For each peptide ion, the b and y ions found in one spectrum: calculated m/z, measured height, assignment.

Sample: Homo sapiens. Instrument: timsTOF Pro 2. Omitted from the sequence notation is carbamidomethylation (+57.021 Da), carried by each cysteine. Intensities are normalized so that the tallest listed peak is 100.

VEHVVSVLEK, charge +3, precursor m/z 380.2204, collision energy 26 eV
366.177 85 b3
389.239 57 y3
455.771 100 y8(2+)
465.246 17 b4
520.293 61 y9(2+)
564.314 87 b5
575.340 65 y5
651.346 29 b6
674.408 85 y6
773.477 53 y7

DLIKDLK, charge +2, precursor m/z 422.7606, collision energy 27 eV
260.197 50 y2
342.202 32 b3
375.224 40 y3
470.297 42 b4
503.319 52 y4
585.324 58 b5
616.403 100 y5
698.408 39 b6
729.487 24 y6

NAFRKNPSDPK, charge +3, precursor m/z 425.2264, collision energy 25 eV
244.166 80 y2
366.201 79 b6(2+)
489.257 74 b4
515.757 100 b9(2+)
543.277 38 y5
544.796 65 y9(2+)
580.315 58 y10(2+)
617.352 47 b5
657.320 54 y6
731.395 54 b6
785.415 38 y7

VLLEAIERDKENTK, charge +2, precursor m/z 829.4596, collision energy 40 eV
362.203 100 y3
619.341 43 y5
1039.578 53 b9
1132.596 34 y9
1167.673 55 b10
1203.633 33 y10

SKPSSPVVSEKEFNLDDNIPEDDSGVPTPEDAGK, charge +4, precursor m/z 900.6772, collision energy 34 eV
390.198 23 y4
391.724 22 b8(2+)
407.701 52 y8(2+)
435.240 21 b9(2+)
485.746 25 y10(2+)
529.262 32 y11(2+)
616.294 36 y6
644.289 20 y13(2+)
683.372 25 b7
717.341 20 y7
757.336 39 y15(2+)
782.441 10 b8
813.878 16 y16(2+)
814.394 100 y8
815.428 21 b15(2+)
869.473 16 b9
872.941 20 b16(2+)
913.463 14 y9
930.455 52 b17(2+)
970.484 13 y10
987.476 23 b18(2+)
1044.018 67 b19(2+)
1172.543 8 y12
1214.579 19 b22(2+)
1272.093 13 b23(2+)
1287.570 11 y13
1315.609 18 b24(2+)
1344.120 17 b25(2+)
1393.654 18 b26(2+)
1513.665 16 y15

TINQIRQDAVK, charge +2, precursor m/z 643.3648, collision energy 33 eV
215.139 50 b2
329.182 100 b3
560.304 38 y5
829.489 31 y7
957.548 24 y8
969.511 27 b8
1040.548 42 b9
1071.591 42 y9
1139.617 11 b10

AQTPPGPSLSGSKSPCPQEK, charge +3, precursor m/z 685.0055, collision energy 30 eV
200.103 64 b2
301.151 70 b3
487.242 65 y8(2+)
501.267 44 y4
751.369 100 y14(2+)
828.406 92 y16(2+)
876.933 83 y17(2+)
927.457 86 y18(2+)

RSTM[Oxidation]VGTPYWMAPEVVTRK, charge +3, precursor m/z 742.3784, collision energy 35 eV
303.214 15 y2
404.262 20 y3
414.751 57 y7(2+)
450.269 64 y8(2+)
492.223 29 b4
503.330 31 y4
505.242 40 b9(2+)
515.789 41 y9(2+)
591.292 40 b5
598.282 70 b10(2+)
602.398 32 y5
608.829 33 y10(2+)
648.313 11 b6
663.802 31 b11(2+)
690.361 32 y11(2+)
699.321 48 b12(2+)
731.441 53 y6
738.887 9 y12(2+)
749.361 64 b7
828.494 100 y7
867.456 41 y15(2+)
899.531 39 y8
940.974 48 y16(2+)
991.497 27 y17(2+)
1009.477 48 b9
1030.571 38 y9
1195.556 10 b10
1216.651 21 y10
1326.597 20 b11
1397.634 22 b12

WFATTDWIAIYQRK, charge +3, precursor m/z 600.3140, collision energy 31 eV
297.672 10 y4(2+)
303.214 12 y2
334.155 10 b2
354.214 18 y5(2+)
389.732 15 y6(2+)
405.192 15 b3
431.272 13 y3
446.274 13 y7(2+)
506.240 8 b4
539.314 17 y8(2+)
594.336 84 y4
596.827 16 y9(2+)
647.351 13 y10(2+)
697.875 41 y11(2+)
707.420 36 y5
722.314 12 b6
733.394 81 y12(2+)
778.457 100 y6
806.928 66 y13(2+)
826.915 7 b13(2+)
891.541 29 y7
908.394 15 b7
1021.478 7 b8
1077.620 29 y8
1092.515 4 b9
1192.647 10 y9
1293.695 4 y10

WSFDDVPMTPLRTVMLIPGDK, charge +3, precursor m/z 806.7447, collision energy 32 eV
274.119 71 b2
416.214 37 y4
536.214 48 b4
651.241 47 b5
670.392 72 y12(2+)
750.309 42 b6
773.423 34 y7
834.962 100 y15(2+)
884.497 83 y16(2+)
888.926 10 b15(2+)
942.010 33 y17(2+)
999.524 55 y18(2+)
1073.058 54 y19(2+)
1116.574 37 y20(2+)
1339.777 60 y12